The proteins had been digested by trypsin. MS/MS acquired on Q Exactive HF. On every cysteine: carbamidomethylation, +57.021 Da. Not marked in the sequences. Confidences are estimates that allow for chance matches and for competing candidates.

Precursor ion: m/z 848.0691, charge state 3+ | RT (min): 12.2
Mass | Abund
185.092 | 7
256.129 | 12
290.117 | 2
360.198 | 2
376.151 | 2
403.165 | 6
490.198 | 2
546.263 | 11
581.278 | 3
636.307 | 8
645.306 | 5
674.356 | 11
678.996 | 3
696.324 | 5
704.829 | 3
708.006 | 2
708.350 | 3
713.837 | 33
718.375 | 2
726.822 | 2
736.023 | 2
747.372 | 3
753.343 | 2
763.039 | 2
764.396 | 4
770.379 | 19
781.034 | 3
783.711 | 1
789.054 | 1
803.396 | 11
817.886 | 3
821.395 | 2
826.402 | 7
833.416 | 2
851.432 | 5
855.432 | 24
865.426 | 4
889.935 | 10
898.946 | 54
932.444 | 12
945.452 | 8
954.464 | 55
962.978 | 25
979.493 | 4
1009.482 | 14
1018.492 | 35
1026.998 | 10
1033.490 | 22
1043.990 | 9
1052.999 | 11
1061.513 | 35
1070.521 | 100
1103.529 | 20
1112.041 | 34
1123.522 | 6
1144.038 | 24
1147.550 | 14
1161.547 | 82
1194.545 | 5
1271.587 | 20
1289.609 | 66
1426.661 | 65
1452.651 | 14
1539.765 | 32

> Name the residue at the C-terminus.
R (arginine).

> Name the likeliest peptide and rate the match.
1. [Acetyl]-AAAM[Oxidation]SQQSGILHQGATEEKGENAR (very strong, 99%)

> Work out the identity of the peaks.
1070.521 → y20^2
1161.547 → y11
1289.609 → y12
1426.661 → y13
954.464 → y18-17^2
898.946 → y17^2
1061.513 → y20-18^2
1112.041 → y21-64^2
713.837 → y13^2
962.978 → y18^2
1144.038 → y21^2
855.432 → y16^2
1033.490 → y9
1271.587 → y12-18
770.379 → y14^2
256.129 → b3
932.444 → y8
546.263 → y5
803.396 → y7
674.356 → y6
889.935 → y17-18^2
1026.998 → y19^2
636.307 → y12-18^2
185.092 → b2
403.165 → b4
645.306 → y12^2
704.829 → y13-18^2
581.278 → y11^2
360.198 → y3
290.117 → int. AAM[Oxidation]
490.198 → b5

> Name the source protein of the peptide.
CCT-beta (PPAR00522_LOCUS9450, A0A7S0UYV1, Polytomella parva), residues 2 to 25.

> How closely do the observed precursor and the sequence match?
Using the theoretical m/z of 848.0699, one obtains an error of -0.9 ppm.

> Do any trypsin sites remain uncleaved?
It contains 1, located after K19.